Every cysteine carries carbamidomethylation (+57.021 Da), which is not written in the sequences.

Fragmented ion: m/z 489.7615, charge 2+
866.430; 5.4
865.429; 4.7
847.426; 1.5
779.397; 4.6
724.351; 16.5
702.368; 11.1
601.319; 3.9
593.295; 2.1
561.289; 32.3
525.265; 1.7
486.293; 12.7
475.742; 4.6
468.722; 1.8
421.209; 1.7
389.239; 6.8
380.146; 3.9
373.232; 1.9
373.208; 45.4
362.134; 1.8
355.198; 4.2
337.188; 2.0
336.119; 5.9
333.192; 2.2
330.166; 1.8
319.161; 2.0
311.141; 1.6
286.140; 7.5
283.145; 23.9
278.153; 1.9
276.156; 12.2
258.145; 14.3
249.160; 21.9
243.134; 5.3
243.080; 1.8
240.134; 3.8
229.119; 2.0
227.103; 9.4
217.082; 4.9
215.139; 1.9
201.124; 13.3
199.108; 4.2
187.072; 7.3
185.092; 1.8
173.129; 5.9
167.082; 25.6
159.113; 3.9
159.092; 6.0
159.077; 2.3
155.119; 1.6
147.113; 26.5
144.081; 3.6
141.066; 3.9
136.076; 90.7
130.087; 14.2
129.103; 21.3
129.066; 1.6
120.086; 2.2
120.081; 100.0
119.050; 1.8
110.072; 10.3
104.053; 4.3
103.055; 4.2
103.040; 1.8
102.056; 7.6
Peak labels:
ion	m/z
imm E	102.056
y1-18	129.103
y1-17	130.087
imm Y	136.076
y1	147.113
a2	249.160
y2-18	258.145
y2	276.156
internal TDL	330.166
y3-18	355.198
internal YTD-18	362.134
y3	373.208
internal YTD	380.146
y4	486.293
y5	601.319
y6	702.368
y7-18	847.426
y7	865.429
Putative peptide: IYTDLPEK - 99%
Mods: none
Calculated monoisotopic mass: 977.5070 Da
Intensity explained: 45%
Bond coverage: 7 of 7
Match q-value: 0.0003
Protein: GTPase, IMAP family member 7 (Gimap7, Q8R379)
Position in protein: 221-228
Organism: Mus musculus
Measured neutral mass: 977.508 Da
Stretches of unproven order: none

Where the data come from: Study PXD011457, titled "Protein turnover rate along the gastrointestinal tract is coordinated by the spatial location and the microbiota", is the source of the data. This one is from Mus musculus. Sample conditions: fraction: SAX fraction pH 3. The proteins had been digested by trypsin. Fragmentation used: HCD.